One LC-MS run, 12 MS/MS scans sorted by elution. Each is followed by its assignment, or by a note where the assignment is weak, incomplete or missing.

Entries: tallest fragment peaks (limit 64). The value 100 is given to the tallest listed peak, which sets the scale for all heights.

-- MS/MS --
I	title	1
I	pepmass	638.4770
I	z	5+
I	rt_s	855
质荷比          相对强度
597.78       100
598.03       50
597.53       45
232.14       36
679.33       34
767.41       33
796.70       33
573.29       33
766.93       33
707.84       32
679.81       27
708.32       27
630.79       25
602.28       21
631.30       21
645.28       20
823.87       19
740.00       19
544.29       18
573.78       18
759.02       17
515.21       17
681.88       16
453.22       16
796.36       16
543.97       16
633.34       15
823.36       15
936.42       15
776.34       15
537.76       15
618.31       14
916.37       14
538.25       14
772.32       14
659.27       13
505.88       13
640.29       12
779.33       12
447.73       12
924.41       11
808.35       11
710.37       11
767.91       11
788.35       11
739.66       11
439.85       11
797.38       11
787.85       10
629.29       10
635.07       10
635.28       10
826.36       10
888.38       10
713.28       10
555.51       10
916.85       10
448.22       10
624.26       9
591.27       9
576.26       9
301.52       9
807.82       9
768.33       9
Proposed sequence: C[Carbamidomethyl]EHSQALH[Carbamidomethyl]C[Carbamidomethyl]HPEAC[Carbamidomethyl]GPDATC[Carbamidomethyl]VNRPDGR, probability 20%; C[Carbamidomethyl]EHSQALHC[Carbamidomethyl]H[Carbamidomethyl]PEAC[Carbamidomethyl]GPDATC[Carbamidomethyl]VNRPDGR, probability 20%; anything else, probability 60%
Localization is not certain.
Labelled peaks (top candidate): y2+ = 232.14, y12++ = 679.33, y10++ = 573.29, y13++ = 707.84, y11++ = 630.79, y15++ isotope = 823.87, b12+++ = 515.21, y12+++ = 453.22, y15++ = 823.36, y17++ = 936.42, y9++ = 537.76, b15++ = 916.37, b12++ = 772.32, b10++ = 659.27, y14-NH3++ = 779.33, b7-H2O+ = 808.35, y20+++ = 788.35, b10+++ = 439.85, y14++ = 787.85, precursor-NH3^5 = 635.07, b7+ = 826.36, b6+ = 713.28, b13++ = 807.82

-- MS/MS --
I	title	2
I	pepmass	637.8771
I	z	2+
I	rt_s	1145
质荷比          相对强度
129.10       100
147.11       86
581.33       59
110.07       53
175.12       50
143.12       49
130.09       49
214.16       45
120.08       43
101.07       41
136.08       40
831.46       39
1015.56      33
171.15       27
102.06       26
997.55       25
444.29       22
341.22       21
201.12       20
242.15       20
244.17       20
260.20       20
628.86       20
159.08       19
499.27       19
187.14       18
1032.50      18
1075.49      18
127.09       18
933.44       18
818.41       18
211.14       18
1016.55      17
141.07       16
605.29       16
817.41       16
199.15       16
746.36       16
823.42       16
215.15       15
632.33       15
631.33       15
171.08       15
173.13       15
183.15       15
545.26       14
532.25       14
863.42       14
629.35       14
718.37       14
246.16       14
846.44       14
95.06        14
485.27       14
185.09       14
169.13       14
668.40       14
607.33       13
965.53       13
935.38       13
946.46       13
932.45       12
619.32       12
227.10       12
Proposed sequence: LPVK[Methyl]SEYPSIK, probability 90%
Error: +9.0 ppm | Bonds covered: 8 of 10 | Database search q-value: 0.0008 | Residues whose order the peaks leave open: S5-E6, P8-S9
Labelled peaks: y1-H2O+ = 129.10, y1+ = 147.11, y10++ = 581.33, y1-NH3+ = 130.09, imm. Y = 136.08, b7+ = 831.46, b9+ = 1015.56, imm. E = 102.06, b9-H2O+ = 997.55, y4+ = 444.29, y2+ = 260.20, precursor-H2O++ = 628.86, b9-H2O++ = 499.27, b2+ = 211.14, y7+ = 823.42, a2+ = 183.15, y6-H2O+ = 718.37, b6+ = 668.40, y8+ = 965.53

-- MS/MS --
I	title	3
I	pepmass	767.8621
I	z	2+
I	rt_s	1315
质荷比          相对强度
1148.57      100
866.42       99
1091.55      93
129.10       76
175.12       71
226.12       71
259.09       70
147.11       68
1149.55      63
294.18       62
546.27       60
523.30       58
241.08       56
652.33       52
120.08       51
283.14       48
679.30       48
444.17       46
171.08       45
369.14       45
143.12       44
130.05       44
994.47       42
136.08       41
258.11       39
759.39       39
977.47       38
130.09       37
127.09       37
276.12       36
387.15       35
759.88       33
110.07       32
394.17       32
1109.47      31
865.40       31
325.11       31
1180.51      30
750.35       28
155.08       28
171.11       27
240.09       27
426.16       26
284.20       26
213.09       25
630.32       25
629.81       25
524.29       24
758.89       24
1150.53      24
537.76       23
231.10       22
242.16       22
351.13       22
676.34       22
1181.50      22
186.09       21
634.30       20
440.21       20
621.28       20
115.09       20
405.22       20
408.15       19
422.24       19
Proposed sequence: [Formyl]-TEQGPQVDETQFK, probability 85%; anything else, probability 15%
Error: +9.7 ppm | Bonds covered: 11 of 12 | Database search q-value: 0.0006 | Residues whose order the peaks leave open: V7-D8
Labelled peaks: y10+ = 1148.57, y7+ = 866.42, y9+ = 1091.55, y1-H2O+ = 129.10, internal-PQ = 226.12, b2+ = 259.09, y1+ = 147.11, y2+ = 294.18, y9++ = 546.27, y4+ = 523.30, b2-H2O+ = 241.08, y5+ = 652.33, imm. F = 120.08, internal-QGP = 283.14, b4+ = 444.17, b3-H2O+ = 369.14, b1+ = 130.05, y8+ = 994.47, y8-NH3+ = 977.47, y1-NH3+ = 130.09, internal-GP-CO = 127.09, b3+ = 387.15, b7-H2O+ = 750.35, internal-GP = 155.08, b4-H2O+ = 426.16, y11-H2O++ = 629.81, y9-NH3++ = 537.76, a2+ = 231.10, internal-QG = 186.09, internal-PQVD = 440.21, y3-NH3+ = 405.22, y3+ = 422.24

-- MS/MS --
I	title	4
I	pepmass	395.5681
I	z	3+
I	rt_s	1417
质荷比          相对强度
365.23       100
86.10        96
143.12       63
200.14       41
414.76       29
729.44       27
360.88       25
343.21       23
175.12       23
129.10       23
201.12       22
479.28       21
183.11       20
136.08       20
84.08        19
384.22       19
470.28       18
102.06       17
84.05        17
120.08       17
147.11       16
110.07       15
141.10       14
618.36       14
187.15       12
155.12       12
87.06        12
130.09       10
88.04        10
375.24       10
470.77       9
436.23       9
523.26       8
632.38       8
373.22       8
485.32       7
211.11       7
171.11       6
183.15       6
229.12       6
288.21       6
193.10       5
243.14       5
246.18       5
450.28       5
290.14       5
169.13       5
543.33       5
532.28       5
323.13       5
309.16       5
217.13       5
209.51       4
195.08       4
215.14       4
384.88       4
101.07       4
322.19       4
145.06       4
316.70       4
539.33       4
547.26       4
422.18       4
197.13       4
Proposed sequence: NIEVPFK[Methyl]PAR, probability 90%
Error: +9.4 ppm | Bonds covered: 7 of 9 | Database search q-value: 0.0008 | Residues whose order the peaks leave open: N1-I2, P8-A9
Labelled peaks: y6++ = 365.23, imm. L/I = 86.10, a2+ = 200.14, y7++ = 414.76, y6+ = 729.44, y3+ = 343.21, y1+ = 175.12, internal-EV-CO = 201.12, y8++ = 479.28, y8-H2O++ = 470.28, imm. E = 102.06, imm. E-H2O = 84.05, imm. F = 120.08, a1+ = 87.06, y4+ = 485.32, b2-NH3+ = 211.11, internal-EV = 229.12, internal-IE = 243.14, internal-VP-CO = 169.13, internal-IE-CO = 215.14, y5++ = 316.70, internal-VP = 197.13

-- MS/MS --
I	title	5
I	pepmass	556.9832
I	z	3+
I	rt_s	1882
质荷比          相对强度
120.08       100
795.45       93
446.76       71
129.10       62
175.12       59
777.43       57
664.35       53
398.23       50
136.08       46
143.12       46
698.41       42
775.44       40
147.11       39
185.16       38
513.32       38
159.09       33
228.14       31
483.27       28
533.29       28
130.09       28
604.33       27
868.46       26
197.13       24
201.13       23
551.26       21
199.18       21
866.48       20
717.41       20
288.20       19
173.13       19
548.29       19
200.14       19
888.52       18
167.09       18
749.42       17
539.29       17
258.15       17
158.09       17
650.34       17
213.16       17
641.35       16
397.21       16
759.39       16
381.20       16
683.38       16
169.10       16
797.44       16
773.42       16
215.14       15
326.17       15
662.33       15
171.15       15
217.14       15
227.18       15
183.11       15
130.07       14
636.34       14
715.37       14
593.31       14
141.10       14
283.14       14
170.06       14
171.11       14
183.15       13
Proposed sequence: ALGH[Carbamidomethyl]DLLPPGGAPAGLR, probability 35%; [Carbamidomethyl]-ALGHDLLPPGGAPAGLR, probability 30%; anything else, probability 35%
Localization is not certain.
Labelled peaks (top candidate): y9+ = 795.45, y10++ = 446.76, y1+ = 175.12, b7+ = 777.43, b6+ = 664.35, y9++ = 398.23, y8+ = 698.41, y5+ = 513.32, b5+ = 551.26, y2+ = 288.20, y1-NH3+ = 158.09, internal-PGGA = 283.14

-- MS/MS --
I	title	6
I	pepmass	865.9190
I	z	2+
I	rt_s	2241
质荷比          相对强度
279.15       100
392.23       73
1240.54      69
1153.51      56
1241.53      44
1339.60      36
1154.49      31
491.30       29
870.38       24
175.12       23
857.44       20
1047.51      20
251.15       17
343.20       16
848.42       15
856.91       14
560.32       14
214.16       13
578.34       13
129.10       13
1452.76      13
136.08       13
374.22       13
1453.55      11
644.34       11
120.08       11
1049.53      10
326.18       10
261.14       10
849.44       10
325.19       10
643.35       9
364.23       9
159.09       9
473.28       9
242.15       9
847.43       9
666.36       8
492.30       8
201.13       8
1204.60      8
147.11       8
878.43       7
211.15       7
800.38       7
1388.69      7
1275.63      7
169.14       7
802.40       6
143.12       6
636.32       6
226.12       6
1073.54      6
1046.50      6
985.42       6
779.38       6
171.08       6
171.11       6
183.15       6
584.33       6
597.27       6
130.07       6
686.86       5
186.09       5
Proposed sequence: [Formyl]-LHLVSPADSGEYVC[Carbamidomethyl]R, probability 85%; anything else, probability 15%
Error: +8.1 ppm | Bonds covered: 8 of 14 | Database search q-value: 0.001 | Residues whose order the peaks leave open: L1-H2, P6-A7, S9-E11, Y12-C14
Labelled peaks: b2+ = 279.15, b3+ = 392.23, y11+ = 1240.54, y10+ = 1153.51, y12+ = 1339.60, b4+ = 491.30, y7+ = 870.38, y1+ = 175.12, a2+ = 251.15, precursor-H2O++ = 856.91, b5-H2O+ = 560.32, b5+ = 578.34, imm. Y = 136.08, b3-H2O+ = 374.22, b2-H2O+ = 261.14, a3+ = 364.23, b4-H2O+ = 473.28, y8+ = 985.42, y4+ = 597.27

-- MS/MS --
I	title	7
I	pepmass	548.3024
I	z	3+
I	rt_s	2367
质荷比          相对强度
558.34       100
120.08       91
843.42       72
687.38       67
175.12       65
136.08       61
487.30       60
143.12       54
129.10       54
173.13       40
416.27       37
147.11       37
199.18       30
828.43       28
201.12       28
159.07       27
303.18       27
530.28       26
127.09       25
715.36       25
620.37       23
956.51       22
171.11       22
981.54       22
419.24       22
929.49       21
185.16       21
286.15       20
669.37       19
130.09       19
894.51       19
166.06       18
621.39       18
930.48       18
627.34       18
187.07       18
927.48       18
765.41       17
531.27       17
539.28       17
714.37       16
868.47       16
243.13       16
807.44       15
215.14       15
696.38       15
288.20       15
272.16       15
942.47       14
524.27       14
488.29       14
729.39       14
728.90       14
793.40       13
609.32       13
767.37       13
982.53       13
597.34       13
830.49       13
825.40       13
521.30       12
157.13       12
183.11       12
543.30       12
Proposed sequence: DANAK[Methyl]LSELEAALQR, probability 80%; anything else, probability 20%
Labelled peaks: y5+ = 558.34, b8+ = 843.42, y6+ = 687.38, y1+ = 175.12, y4+ = 487.30, y3+ = 416.27, y2+ = 303.18, b9+ = 956.51, y8+ = 929.49, y2-NH3+ = 286.15, y6-H2O+ = 669.37, b6+ = 627.34, b2+ = 187.07, b7+ = 714.37, b7-H2O+ = 696.38, y13++ = 728.90, b8-H2O+ = 825.40

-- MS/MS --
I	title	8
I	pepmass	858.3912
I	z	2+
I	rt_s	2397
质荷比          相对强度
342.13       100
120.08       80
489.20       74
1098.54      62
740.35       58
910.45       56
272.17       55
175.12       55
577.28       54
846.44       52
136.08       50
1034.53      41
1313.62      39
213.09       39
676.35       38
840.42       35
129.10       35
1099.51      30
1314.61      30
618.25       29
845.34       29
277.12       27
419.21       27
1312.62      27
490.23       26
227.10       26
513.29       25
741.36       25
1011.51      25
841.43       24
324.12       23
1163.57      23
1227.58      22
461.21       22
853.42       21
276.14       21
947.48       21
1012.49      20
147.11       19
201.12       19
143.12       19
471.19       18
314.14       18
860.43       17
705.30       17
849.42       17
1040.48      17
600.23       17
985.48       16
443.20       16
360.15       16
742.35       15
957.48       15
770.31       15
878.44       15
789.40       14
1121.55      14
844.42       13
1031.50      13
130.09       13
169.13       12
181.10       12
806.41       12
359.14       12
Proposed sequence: [Formyl]-TPDFESTGLYSAM[Oxidation]PR, probability 80%; anything else, probability 20%
Labelled peaks: b3+ = 342.13, imm. F = 120.08, b4+ = 489.20, y10+ = 1098.54, y6+ = 740.35, y8+ = 910.45, y2+ = 272.17, y1+ = 175.12, y5+ = 577.28, imm. Y = 136.08, y10-CH4SO+ = 1034.53, internal-PD = 213.09, y6-CH4SO+ = 676.35, b5+ = 618.25, b8-H2O+ = 845.34, internal-FE = 277.12, y3+ = 419.21, b2+ = 227.10, y9+ = 1011.51, b3-H2O+ = 324.12, y11-CH4SO+ = 1163.57, y11+ = 1227.58, a4+ = 461.21, y7+ = 853.42, b4-H2O+ = 471.19, a3+ = 314.14, b5-H2O+ = 600.23, internal-PDF = 360.15

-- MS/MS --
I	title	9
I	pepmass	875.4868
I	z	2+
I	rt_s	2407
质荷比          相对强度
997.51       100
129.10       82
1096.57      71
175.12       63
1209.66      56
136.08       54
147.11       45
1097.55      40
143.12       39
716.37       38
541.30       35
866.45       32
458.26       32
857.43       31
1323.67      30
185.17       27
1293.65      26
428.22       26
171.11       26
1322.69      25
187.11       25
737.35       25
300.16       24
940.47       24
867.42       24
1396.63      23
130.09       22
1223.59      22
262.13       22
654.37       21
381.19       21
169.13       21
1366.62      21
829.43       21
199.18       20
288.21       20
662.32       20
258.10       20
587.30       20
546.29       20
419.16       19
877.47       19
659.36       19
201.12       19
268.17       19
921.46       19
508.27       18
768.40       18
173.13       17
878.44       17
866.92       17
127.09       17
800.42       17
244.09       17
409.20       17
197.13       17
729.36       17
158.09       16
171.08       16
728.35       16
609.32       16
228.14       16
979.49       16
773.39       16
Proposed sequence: GLEQLLVGGSHLK[Formyl]ENK, probability 80%; anything else, probability 20%
Labelled peaks: y9+ = 997.51, y1-H2O+ = 129.10, y10+ = 1096.57, y11+ = 1209.66, y1+ = 147.11, a2+ = 143.12, b5+ = 541.30, y7-NH3+ = 866.45, b4+ = 428.22, b2+ = 171.11, b3+ = 300.16, y8+ = 940.47, y1-NH3+ = 130.09, b6+ = 654.37, y4+ = 546.29, y9-H2O+ = 979.49

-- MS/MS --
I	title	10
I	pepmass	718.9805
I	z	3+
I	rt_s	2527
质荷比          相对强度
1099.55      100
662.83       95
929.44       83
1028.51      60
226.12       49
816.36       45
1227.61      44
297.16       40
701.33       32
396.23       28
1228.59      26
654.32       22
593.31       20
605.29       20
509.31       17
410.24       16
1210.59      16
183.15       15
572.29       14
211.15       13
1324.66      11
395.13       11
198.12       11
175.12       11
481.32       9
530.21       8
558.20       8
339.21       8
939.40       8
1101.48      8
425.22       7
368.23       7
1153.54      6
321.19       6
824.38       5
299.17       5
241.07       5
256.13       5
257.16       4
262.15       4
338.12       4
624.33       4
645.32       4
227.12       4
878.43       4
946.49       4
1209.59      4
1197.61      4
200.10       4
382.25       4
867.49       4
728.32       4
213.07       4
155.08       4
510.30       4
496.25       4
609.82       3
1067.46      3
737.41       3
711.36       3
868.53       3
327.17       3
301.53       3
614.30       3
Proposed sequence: C[Pyro-carbamidomethyl]PPGYIGLSC[Carbamidomethyl]QDC[Carbamidomethyl]APGYTR, probability 40%; anything else, probability 60%
Labelled peaks: y5++ = 297.16, y5+ = 593.31, b4+ = 395.13, y1+ = 175.12, b5+ = 558.20, y8+ = 939.40, y7+ = 824.38, b2+ = 241.07, b3+ = 338.12, b7+ = 728.32, a2+ = 213.07, y4+ = 496.25, y9+ = 1067.46

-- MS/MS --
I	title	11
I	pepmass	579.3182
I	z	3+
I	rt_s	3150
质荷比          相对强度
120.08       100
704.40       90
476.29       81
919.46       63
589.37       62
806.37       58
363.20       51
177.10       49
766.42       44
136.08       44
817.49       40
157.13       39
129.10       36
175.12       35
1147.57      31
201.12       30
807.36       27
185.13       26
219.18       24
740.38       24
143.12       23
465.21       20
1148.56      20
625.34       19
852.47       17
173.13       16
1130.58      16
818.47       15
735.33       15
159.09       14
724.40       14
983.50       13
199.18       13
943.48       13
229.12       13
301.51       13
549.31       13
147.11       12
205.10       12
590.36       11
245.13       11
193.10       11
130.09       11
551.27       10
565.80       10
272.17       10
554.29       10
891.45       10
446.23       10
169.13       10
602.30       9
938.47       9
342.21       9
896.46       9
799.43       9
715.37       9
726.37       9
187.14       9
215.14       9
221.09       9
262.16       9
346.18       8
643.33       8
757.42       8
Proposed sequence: unassigned

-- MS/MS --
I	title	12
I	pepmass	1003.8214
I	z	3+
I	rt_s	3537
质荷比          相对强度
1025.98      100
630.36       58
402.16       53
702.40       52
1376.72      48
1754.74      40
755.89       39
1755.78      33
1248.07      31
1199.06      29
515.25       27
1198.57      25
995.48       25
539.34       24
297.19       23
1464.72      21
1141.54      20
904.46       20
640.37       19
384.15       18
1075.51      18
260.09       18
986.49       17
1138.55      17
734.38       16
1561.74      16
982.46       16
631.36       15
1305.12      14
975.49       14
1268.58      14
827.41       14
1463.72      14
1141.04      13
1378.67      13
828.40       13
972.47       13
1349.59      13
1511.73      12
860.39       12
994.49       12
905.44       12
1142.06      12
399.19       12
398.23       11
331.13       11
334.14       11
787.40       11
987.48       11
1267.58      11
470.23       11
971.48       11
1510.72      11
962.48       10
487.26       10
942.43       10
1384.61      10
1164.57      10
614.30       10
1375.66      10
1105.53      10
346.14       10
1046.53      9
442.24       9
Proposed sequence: SGDAAIVDMVPGK[Methyl]PMC[Carbamidomethyl]VESFSDYPPLGR, probability 35%; anything else, probability 65%
Labelled peaks: y18++ = 1025.98, b5+ = 402.16, y6+ = 702.40, y22++ = 1248.07, b6+ = 515.25, y21++ = 1198.57, y5+ = 539.34, internal-PGK[Methyl] = 297.19, y20++ isotope = 1141.54, y8+ = 904.46, b5-H2O+ = 384.15, y19++ = 1075.51, b3+ = 260.09, y10+ = 1138.55, y11+ isotope = 1268.58, y20++ = 1141.04, b9+ = 860.39, b4+ = 331.13, y11+ = 1267.58, a6+ = 487.26, y25++ = 1375.66, internal-VDM = 346.14

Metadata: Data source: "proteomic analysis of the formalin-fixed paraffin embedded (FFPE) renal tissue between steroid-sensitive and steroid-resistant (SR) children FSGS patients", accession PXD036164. The sample was taken from Homo sapiens. Sample details: material: kidney biopsy, formalin-fixed paraffin-embedded; clinical group: focal segmental glomerulosclerosis (children). Proteins were subjected to digestion with trypsin. Tandem mass spectra were obtained on Q Exactive HF by means of HCD fragmentation.